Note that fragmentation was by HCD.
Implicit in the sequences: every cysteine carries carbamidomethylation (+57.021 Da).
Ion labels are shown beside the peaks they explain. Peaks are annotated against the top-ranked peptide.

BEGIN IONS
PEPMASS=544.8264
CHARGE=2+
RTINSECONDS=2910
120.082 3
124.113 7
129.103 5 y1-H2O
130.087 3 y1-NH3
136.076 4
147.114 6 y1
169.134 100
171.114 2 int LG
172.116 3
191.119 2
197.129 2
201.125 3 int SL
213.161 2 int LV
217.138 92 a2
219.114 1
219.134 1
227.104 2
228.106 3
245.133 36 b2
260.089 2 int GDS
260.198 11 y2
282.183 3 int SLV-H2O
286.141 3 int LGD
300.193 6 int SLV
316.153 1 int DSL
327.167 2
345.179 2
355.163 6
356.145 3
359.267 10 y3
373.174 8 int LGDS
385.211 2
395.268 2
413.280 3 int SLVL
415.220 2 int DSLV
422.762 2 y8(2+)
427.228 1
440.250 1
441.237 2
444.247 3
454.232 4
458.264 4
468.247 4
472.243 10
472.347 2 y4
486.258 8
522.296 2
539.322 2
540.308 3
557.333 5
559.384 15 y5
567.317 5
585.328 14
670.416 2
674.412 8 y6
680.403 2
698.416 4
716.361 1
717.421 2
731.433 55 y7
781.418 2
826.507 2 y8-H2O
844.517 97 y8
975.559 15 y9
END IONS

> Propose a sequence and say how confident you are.
1. LMLGDSLVLK 0.99

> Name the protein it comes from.
Protein O-glucosyltransferase 3 (POGLUT3, Q7Z4H8), residues 385 to 394.

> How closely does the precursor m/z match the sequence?
Since the calculated m/z is 544.8228, the error works out to +6.5 ppm.